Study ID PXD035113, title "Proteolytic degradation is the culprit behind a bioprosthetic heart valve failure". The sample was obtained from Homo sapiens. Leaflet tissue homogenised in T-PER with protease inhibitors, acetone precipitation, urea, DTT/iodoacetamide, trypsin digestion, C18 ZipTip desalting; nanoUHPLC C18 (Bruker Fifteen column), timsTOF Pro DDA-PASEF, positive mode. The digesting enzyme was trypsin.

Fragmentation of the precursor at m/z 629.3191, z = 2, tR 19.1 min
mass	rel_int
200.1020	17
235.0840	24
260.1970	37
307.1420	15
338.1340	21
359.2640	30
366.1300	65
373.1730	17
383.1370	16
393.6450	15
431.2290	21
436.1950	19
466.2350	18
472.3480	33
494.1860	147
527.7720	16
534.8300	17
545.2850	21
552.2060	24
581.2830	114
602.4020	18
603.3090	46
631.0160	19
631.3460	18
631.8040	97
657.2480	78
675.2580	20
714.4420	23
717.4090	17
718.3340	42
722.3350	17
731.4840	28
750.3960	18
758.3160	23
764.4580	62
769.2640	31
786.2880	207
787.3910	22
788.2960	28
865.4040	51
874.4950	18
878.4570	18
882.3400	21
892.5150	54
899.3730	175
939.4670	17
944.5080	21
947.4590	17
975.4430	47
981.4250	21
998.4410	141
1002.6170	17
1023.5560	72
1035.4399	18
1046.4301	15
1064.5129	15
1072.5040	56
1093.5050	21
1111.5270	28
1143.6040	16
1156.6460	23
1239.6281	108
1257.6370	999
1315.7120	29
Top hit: N(-17.03)HMQYEIVIK
Match probability: 70%
Could also be: n/a
Neutral mass: 1256.624 Da
Labelled peaks: 235.0840 = b2 | 260.1970 = y2 | 338.1340 = a3 | 359.2640 = y3 | 393.6450 = b6²⁺ | 472.3480 = y4 | 494.1860 = b4 | 657.2480 = b5 | 764.4580 = y6 | 769.2640 = b6-NH3 | 786.2880 = b6 | 874.4950 = y7-H2O | 882.3400 = b7-NH3 | 892.5150 = y7 | 899.3730 = b7 | 981.4250 = b8-NH3 | 998.4410 = b8 | 1023.5560 = y8 | 1093.5050 = b9-H2O | 1111.5270 = b9 | 1143.6040 = y9-NH3 | 1257.6370 = prec